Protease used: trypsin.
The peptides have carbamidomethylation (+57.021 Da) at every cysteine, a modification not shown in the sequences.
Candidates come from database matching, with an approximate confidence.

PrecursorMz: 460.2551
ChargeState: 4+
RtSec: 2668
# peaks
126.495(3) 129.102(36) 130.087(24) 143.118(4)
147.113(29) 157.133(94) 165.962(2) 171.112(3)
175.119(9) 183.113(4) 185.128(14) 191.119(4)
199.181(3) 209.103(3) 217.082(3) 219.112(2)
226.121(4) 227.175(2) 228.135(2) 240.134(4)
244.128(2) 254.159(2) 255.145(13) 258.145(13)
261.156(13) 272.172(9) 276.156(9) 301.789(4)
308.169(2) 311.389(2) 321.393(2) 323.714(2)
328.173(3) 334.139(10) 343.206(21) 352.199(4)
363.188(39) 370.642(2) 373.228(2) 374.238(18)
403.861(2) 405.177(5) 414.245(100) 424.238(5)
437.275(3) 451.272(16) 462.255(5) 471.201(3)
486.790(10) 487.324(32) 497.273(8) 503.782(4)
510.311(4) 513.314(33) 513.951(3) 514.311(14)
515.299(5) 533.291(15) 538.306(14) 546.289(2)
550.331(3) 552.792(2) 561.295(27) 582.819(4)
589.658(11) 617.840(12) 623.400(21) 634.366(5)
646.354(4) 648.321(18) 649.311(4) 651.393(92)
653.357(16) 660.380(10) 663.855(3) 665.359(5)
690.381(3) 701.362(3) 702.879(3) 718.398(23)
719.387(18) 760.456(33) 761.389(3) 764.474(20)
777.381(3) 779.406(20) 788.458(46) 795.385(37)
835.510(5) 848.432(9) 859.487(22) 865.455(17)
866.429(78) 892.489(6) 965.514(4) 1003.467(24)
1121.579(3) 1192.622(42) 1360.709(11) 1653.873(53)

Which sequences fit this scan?
ALNGRPLLHAFDAVSEK [confident]

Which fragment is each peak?
129.102,y1-H2O+
130.087,y1-NH3+
147.113,y1+
157.133,a2+
185.128,b2+
258.145,y2-H2O+
276.156,y2+
328.173,int. NGR
334.139,int. AFD
363.188,y3+
405.177,int. AFDA
462.255,y4+
471.201,int. HAFD
486.790,b9++
513.951,y14+++
533.291,y5+
589.658,y16+++
648.321,y6+
653.357,b12++
663.855,y12++
777.381,y7-H2O+
795.385,y7+
835.510,b8+
866.429,y8+
1003.467,y9+
1653.873,y15+
Probable second peptide in the scan: KLSANFGFVAAPR/3 at m/z 459.93, with y1+ 175.119, y2+ 272.172, y3+ 343.206, y4+ 414.245, y5+ 513.314, y6+ 660.380, b8+ 865.455